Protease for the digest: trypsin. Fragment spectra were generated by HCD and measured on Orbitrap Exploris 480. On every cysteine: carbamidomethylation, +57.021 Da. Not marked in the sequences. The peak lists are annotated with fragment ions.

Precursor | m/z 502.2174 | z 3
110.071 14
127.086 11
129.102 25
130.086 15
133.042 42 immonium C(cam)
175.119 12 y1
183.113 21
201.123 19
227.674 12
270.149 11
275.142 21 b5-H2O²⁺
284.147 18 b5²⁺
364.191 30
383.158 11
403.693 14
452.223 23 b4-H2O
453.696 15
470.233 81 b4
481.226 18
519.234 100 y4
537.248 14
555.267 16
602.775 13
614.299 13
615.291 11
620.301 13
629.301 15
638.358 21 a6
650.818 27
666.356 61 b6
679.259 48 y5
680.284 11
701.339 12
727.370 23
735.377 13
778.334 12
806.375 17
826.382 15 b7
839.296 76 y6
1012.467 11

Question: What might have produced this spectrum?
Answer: RDPTPVCCPSCR (99%)